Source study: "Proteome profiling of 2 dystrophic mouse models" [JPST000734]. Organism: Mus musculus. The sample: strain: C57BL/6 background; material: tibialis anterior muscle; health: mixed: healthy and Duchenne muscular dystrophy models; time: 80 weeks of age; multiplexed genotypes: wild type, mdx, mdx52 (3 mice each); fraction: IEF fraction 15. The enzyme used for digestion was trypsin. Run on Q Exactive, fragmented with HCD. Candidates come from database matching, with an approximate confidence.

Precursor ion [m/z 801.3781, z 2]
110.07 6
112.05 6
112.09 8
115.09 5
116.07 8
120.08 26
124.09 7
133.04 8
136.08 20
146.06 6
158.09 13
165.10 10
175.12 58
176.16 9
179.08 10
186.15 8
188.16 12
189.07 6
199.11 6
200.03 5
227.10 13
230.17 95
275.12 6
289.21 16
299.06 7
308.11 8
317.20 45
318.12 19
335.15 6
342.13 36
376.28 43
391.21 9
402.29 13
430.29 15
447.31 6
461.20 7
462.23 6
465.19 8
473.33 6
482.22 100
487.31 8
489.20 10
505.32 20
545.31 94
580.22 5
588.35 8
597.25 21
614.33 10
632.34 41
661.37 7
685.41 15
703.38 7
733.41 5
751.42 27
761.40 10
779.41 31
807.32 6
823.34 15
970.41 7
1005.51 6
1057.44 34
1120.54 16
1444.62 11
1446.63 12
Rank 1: [+229.1629]-SLDSFPEDFC[+57.0215]R - very strong
Molecular formula: C67[13C]4H105N16[15N]O23S
Monoisotopic mass: 1600.7394 Da
Matched intensity: 73%
Backbone bonds with an ion: 9 of 10
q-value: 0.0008
Source protein: N-terminal kinase-like protein (Scyl1, Q9EQC5)
Location: 300-310
Order taken from the database: P6-E7
Matched peaks: 112.09 = immonium R-17 | 120.08 = immonium F | 133.04 = immonium C(cam) | 158.09 = y1-17 | 175.12 = y1 | 199.11 = internal PE-28 | 227.10 = internal PE | 230.17 = tag ion | 289.21 = a1 | 308.11 = internal FC[+57.0215] | 317.20 = b1 | 318.12 = y2-17 | 335.15 = y2 | 342.13 = internal PED | 402.29 = a2 | 430.29 = b2 | 461.20 = internal SFPE | 465.19 = y3-17 | 482.22 = y3 | 489.20 = internal FPED | 545.31 = b3 | 580.22 = y4-17 | 597.25 = y4 | 614.33 = b4-18 | 632.34 = b4 | 751.42 = a5 | 761.40 = b5-18 | 779.41 = b5 | 823.34 = y6 | 970.41 = y7 | 1005.51 = b7 | 1057.44 = y8 | 1120.54 = b8